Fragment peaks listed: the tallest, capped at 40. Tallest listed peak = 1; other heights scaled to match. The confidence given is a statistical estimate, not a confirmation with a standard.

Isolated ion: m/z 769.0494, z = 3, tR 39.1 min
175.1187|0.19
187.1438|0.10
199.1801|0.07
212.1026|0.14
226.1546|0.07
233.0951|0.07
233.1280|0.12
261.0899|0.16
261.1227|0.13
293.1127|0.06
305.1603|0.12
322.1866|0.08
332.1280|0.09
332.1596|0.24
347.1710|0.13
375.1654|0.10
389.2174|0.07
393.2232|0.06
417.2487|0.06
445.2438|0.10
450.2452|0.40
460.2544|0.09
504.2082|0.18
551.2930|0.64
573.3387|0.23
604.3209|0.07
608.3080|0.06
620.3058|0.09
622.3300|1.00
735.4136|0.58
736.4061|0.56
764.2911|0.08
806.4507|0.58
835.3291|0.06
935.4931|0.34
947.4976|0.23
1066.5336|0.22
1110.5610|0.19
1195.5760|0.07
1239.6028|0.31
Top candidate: KPYAIYPGGYEMEALATGAFR
Certainty: secure
Modified residues: none
Chemical formula: C107H157N25O30S
Calculated monoisotopic mass: 2304.1249 Da
Mass error: +0.6 ppm
Bond coverage: 17 of 20
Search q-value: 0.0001
Protein: Probable butyrate kinase (buk, B5Y8N0)
Residues: 331-351
Protein's organism: Coprothermobacter proteolyticus
Fragment ions: 622.33 [y6], 551.29 [y5], 806.45 [y8], 735.41 [y7], 736.41 [b6], 450.25 [y4], 935.49 [y9], 1239.60 [b11], 332.16 [PYA internal], 947.50 [b9], 573.34 [b5], 1066.53 [y10], 175.12 [y1], 1110.56 [b10], 504.21 [PGGYE internal], 261.09 [EM internal], 212.10 [PGG internal], 261.12 [PY internal], 305.16 [y2-17], 233.13 [PY-28 internal], 375.17 [YPGG internal], 445.24 [PYAI internal], 460.25 [b4], 620.31 [b11^2], 332.13 [MEA internal], 322.19 [y2], 233.10 [EM-28 internal], 226.15 [b2], 604.32 [y6-18], 389.22 [b3], 1195.58 [y11], 393.22 [y3], 293.11 [YE internal], 608.31 [PYAIY internal]

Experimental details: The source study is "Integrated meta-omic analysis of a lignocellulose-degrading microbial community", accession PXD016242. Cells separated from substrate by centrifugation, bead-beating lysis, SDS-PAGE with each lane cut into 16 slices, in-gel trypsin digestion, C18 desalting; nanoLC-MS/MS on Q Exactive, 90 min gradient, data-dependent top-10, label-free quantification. The sample: organism: SEM1b microbial consortium (Ruminiclostridium thermocellum, Coprothermobacter proteolyticus, Methanothermobacter thermautotrophicus and others); material: cells from culture; medium: spruce cellulose medium; time: 13 h. The peptides result from digestion with trypsin. Instrument = Q Exactive; fragmentation = HCD.